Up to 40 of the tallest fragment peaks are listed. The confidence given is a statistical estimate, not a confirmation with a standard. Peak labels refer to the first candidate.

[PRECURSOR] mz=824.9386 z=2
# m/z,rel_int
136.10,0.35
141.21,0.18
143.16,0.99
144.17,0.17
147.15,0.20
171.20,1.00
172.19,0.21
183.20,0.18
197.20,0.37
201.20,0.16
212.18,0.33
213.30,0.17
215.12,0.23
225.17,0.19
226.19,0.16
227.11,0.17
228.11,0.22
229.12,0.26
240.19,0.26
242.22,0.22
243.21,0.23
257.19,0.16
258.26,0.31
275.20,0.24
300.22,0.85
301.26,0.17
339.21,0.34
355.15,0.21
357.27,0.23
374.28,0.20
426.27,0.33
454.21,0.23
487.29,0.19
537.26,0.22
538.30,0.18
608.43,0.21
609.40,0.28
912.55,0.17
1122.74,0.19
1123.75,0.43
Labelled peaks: 147.15: y1 +K, 275.20: y2 +Q, 374.28: y3 +V, 537.26: y4 +Y, 608.43: y5 +A, 1122.74: y10, 171.20: b2 +AV, 300.22: b3 +E, 257.19: y2-H2O, 357.27: y3-NH3, 143.16: a2, 136.10: imm Y
Rank 1: AVELNPNFGVAYVQK
Confidence: 0.99
Modified residues: none
Molecular formula: C76H117N19O22
Monoisotopic mass: 1647.8621 Da
Share of listed intensity explained: 42%
Bonds covered: 8 of 14
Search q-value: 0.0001
From protein: Mitochondrial import receptor subunit TOM70 (726081, A0A7M7FYV5)
Position in protein: 390-404
Organism: Apis mellifera
Precursor neutral mass: 1647.863 Da

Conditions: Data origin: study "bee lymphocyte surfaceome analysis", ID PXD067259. The sample was sourced from Apis mellifera. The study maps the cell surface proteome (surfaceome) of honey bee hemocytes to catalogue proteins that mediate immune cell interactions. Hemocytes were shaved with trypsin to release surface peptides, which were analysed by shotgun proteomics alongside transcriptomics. The sample: material: hemocytes; extract: cell-surface tryptic shaving peptides. The protein sample was treated with trypsin for digestion. Acquisition: HCD on Orbitrap Exploris 240. Fragment masses are of low resolution, good to about 0.5 m/z.